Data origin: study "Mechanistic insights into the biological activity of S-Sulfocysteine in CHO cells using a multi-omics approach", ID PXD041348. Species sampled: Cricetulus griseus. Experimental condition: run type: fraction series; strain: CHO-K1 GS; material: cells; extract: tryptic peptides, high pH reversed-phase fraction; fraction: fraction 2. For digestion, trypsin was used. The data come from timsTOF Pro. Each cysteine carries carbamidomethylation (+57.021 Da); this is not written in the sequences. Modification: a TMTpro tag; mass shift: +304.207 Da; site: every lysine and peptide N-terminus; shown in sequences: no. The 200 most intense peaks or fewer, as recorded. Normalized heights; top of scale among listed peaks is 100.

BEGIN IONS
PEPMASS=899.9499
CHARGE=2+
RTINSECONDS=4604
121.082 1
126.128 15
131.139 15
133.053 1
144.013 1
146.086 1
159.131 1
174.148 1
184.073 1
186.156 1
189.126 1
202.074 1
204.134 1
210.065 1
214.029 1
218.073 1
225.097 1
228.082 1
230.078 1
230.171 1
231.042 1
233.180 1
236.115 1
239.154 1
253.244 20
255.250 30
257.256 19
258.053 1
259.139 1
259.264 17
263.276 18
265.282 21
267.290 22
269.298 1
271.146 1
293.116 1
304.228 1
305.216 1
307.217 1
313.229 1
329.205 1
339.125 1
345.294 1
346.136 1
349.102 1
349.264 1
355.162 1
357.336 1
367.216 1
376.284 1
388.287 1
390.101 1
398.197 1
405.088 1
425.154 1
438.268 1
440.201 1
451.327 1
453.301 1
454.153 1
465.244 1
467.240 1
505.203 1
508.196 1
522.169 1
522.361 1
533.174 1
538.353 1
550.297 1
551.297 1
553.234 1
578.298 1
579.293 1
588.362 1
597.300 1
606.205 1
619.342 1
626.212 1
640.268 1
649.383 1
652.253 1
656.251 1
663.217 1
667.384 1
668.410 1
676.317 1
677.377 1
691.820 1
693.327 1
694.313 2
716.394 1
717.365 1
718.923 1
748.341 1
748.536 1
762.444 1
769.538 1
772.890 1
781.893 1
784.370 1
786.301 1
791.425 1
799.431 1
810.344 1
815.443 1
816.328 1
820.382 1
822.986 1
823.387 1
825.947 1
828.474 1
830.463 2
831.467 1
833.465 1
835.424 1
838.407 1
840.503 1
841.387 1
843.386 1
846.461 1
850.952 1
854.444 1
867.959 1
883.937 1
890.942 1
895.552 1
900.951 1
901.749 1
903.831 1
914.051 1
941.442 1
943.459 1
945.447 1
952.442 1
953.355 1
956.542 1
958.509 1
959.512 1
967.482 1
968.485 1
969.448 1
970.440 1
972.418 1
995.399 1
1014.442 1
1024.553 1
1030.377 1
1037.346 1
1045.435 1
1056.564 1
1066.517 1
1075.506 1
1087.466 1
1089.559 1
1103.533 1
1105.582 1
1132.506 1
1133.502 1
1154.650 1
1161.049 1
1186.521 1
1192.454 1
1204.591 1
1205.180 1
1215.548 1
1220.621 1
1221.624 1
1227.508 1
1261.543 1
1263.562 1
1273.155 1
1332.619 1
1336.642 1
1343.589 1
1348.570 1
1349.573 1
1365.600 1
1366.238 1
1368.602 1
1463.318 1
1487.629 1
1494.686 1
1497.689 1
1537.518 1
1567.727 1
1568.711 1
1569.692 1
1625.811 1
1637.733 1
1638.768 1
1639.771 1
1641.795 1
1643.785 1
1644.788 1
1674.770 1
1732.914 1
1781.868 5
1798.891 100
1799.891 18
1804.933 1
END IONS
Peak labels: 451.327: y1 | 538.353: y2 | 667.384: y3 | 830.463: y4 | 958.509: y5 | 1105.582: y6 | 1220.621: y7 | 465.244: b1 | 579.293: b2 | 694.313: b3 | 841.387: b4 | 969.448: b5 | 1132.506: b6 | 1261.543: b7 | 1348.570: b8 | 649.383: y3-H2O | 676.317: b3-H2O | 823.387: b4-H2O | 941.442: a5 | 890.942: precursor-H2O^2 | 1798.891: precursor | 305.216: cleaved tag | 126.128: reporter | 131.139: reporter | 831.467: y4 13C | 959.512: y5 13C | 1133.502: b6 13C | 1221.624: y7 13C | 1349.573: b8 13C | 1799.891: precursor 13C
Peptide candidates:
1. CNDFQYESK, probability 80%
Measured neutral mass: 1797.885 Da